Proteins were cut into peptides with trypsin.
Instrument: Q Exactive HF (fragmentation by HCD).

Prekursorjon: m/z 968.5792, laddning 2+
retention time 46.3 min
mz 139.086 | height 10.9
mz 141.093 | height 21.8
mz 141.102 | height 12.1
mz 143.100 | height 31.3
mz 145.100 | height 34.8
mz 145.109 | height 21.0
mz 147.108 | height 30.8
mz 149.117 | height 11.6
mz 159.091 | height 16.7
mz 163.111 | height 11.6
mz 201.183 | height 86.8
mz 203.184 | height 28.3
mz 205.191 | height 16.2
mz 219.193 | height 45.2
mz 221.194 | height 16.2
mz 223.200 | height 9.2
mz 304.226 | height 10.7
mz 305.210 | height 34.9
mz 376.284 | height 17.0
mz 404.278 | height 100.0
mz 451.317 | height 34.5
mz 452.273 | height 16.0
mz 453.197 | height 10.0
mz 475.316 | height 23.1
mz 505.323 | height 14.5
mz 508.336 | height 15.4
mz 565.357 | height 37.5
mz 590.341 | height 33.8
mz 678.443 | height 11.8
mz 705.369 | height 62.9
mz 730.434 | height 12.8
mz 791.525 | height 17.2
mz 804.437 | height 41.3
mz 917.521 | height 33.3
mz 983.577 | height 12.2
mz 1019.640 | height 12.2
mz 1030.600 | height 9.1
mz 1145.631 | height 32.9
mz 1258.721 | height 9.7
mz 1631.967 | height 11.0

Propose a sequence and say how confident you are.
- [iTRAQ8plex]-VADDVILDLINK[iTRAQ8plex], 0.99

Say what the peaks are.
b1+ at 404.278, b4+ at 705.369, b5+ at 804.437, y2+ at 565.357, tag ion at 305.210, y1+ at 451.317, b3+ at 590.341, b6+ at 917.521, b8+ at 1145.631, b2+ at 475.316, y4+ at 791.525, a1+ at 376.284, y6+ at 1019.640, y3+ at 678.443, b9+ at 1258.721, b7+ at 1030.600